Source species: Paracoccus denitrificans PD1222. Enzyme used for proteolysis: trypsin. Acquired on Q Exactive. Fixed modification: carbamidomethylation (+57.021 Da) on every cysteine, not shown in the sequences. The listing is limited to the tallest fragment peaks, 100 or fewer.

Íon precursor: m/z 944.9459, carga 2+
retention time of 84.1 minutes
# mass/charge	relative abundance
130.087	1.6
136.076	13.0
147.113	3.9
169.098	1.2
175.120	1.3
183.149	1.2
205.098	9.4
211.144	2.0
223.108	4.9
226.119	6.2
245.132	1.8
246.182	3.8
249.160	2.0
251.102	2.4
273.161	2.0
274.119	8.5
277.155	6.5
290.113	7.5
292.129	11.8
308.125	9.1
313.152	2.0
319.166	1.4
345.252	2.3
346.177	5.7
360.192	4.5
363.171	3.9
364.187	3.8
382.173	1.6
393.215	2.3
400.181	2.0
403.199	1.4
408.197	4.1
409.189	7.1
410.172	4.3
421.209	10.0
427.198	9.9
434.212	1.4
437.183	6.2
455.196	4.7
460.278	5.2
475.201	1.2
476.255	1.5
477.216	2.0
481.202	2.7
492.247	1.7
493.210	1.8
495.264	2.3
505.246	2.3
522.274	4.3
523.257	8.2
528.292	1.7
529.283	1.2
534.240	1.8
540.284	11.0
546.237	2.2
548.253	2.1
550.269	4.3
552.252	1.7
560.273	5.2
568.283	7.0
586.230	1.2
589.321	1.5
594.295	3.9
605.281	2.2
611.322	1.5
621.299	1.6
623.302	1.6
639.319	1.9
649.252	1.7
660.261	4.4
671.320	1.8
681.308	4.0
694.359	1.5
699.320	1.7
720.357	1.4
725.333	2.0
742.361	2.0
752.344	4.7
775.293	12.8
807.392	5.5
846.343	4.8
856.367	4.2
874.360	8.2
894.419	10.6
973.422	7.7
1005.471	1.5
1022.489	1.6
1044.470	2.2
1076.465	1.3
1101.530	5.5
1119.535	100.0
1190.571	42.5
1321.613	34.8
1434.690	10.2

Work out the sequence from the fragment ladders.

The neutral mass is 1887.877 Da for the 2+ precursor at m/z 944.9459.

Start at 19.018 (water plus a proton) and follow the y series from the C-terminus:
y1 147.113: +128.095 = K
y2 246.182: +99.069 = V
y3 345.252: +99.070 = V
y4 460.278: +115.026 = D
y5 589.321: +129.043 = E
y6 720.357: +131.036 = M
y7 807.392: +87.035 = S
y8 894.419: +87.027 = S
y9 1022.489: +128.070 = Q
y10 1119.535: +97.046 = P
y11 1190.571: +71.036 = A
y12 1321.613: +131.042 = M
y13 1434.690: +113.077 = L/I
From: last y ion; to: whole peptide (MH+); difference: 454.19 = a gap, left open

b ions read from the N-terminal end; the starting point is a proton (1.007):
b2 205.098: +204.091 = a gap, perhaps F + G
b3 292.129: +87.031 = S
b4 455.196: +163.067 = Y
b5 568.283: +113.087 = L/I
b6 699.320: +131.037 = M

Sequence with mass gaps: <gap 204.091>SYLMAPQSSMEDVVK. L = Leu or Ile.

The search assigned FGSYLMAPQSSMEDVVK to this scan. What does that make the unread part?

The gap of 204.091 is FG, calculated 204.090.
Peptide mass: 1887.875 Da (calculated).

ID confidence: high, 99%
Ion assignments: 130.087: y1-NH3; 136.076: immonium Y; 147.113: y1; 169.098: internal-AP; 205.098: b2; 223.108: internal-SY-CO; 226.119: internal-PQ; 245.132: internal-LM; 246.182: y2; 249.160: internal-YL-CO; 251.102: internal-SY; 274.119: b3-H2O; 277.155: internal-YL; 290.113: internal-GSY-H2O; 292.129: b3; 308.125: internal-GSY; 313.152: internal-PQS; 345.252: y3; 346.177: internal-SYL-H2O; 364.187: internal-SYL; 400.181: internal-PQSS; 408.197: internal-YLM; 421.209: internal-GSYL; 427.198: a4; 437.183: b4-H2O; 455.196: b4; 460.278: y4; 540.284: a5; 550.269: b5-H2O; 560.273: y10 2+; 568.283: b5; 589.321: y5; 671.320: a6; 681.308: b6-H2O; 699.320: b6; 720.357: y6; 752.344: b7-H2O; 807.392: y7; 894.419: y8; 1005.471: y9-NH3; 1022.489: y9; 1101.530: y10-H2O; 1119.535: y10; 1190.571: y11; 1321.613: y12; 1434.690: y13